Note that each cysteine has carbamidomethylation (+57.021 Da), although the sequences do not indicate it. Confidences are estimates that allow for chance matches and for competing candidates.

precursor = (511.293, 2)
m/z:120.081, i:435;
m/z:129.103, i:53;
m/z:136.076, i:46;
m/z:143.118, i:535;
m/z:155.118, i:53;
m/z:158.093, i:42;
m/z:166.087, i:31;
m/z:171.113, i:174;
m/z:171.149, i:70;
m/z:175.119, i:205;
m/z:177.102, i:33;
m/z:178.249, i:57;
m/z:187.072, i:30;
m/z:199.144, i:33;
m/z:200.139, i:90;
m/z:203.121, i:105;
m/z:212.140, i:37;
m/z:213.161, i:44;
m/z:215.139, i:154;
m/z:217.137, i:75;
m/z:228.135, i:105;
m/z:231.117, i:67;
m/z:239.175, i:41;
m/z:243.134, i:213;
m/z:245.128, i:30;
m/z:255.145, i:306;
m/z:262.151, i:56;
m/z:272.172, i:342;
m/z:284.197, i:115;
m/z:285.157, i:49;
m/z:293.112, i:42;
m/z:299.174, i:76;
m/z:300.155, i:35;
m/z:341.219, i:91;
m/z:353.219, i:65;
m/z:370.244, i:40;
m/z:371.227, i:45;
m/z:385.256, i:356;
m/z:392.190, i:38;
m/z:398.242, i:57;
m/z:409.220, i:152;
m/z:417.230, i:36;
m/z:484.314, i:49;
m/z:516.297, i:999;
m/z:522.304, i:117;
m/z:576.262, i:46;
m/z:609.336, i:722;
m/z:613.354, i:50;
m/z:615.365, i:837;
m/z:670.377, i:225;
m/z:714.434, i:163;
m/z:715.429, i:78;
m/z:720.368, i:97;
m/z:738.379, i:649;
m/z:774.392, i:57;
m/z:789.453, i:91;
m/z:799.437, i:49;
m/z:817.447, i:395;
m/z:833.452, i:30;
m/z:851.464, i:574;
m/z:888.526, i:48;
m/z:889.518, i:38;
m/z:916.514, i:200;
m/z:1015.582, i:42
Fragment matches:
175.119 y1
262.151 y2
409.220 y3
522.304 y4
609.336 y5
738.379 y6
851.464 y7
171.113 b2
284.197 b3
613.354 b6
158.093 y1-NH3
245.128 y2-NH3
392.190 y3-NH3
720.368 y6-H2O
833.452 y7-H2O
417.230 y7-H2O^2
143.118 a2
120.081 immonium F
Proposed peptide: GILESIFSR (90%)
Modifications: none | Cleavages seen: 7 of 8 | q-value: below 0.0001
Another precursor seems to contribute: KLELEGFVVMIPR (3+), giving y2 272.172, b3 371.227, y3 385.256, b4 484.314, y4 516.297, y5 615.365, b6 670.377, y6 714.434, b7 817.447, b8 916.514, b9 1015.582

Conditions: The sample is from Moorella thermoacetica ATCC 39073. Recorded for this sample: strain: ATCC 39073. Proteins were proteolysed with trypsin. The peptide ions were fragmented by HCD; the mass spectrometer was Orbitrap Fusion Lumos.